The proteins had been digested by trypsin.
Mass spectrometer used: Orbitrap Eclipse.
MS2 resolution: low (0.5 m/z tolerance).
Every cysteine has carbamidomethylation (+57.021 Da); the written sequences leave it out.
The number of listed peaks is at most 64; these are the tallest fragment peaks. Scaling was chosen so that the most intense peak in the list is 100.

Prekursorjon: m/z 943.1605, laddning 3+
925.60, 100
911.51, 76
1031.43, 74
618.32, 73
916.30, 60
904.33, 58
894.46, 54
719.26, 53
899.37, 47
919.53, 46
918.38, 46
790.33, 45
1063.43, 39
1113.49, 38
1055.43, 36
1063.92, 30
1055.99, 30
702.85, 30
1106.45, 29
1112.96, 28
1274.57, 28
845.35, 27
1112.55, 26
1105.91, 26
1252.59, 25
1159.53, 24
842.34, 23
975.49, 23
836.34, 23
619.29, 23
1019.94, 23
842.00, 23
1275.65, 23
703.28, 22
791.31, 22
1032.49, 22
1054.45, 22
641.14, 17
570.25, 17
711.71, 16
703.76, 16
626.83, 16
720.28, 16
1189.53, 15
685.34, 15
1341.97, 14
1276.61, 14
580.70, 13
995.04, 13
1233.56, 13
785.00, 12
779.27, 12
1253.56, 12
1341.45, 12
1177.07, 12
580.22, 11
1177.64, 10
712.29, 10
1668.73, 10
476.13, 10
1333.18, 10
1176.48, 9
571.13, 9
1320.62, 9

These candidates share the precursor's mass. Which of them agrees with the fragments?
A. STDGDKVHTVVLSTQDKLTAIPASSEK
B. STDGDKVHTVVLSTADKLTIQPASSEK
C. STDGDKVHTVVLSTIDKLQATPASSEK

Candidate C. In terms of matched b and y ions, the counts are 20 for A, 18 for B and 29 for C.

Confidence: 99%
Matched peaks:
m/z 618.32: y6
m/z 719.26: y7
m/z 790.33: y8
m/z 918.38: y9
m/z 1031.43: y10
m/z 1159.53: y11
m/z 580.22: y11^2+
m/z 1274.57: y12
m/z 894.46: y17^2+
m/z 995.04: y19^2+
m/z 1063.43: y20^2+
m/z 1112.96: y21^2+
m/z 1177.07: y22^2+
m/z 785.00: y22^3+
m/z 842.34: y24^3+
m/z 1320.62: y25^2+
m/z 476.13: b5
m/z 703.28: b7
m/z 570.25: b11^2+
m/z 1252.59: b12
m/z 626.83: b12^2+
m/z 1668.73: b16
m/z 899.37: b17^2+
m/z 1019.94: b19^2+
m/z 1055.43: b20^2+
m/z 1105.91: b21^2+
m/z 1189.53: b23^2+
m/z 1233.56: b24^2+
m/z 1341.45: b26^2+
m/z 685.34: b7-18 or y13-18^2+
m/z 712.29: b14-17^2+ or b14-18^2+
m/z 619.29: y6 13C
m/z 720.28: y7 13C
m/z 791.31: y8 13C
m/z 1032.49: y10 13C
m/z 1253.56: b12 13C
m/z 1275.65: y12 13C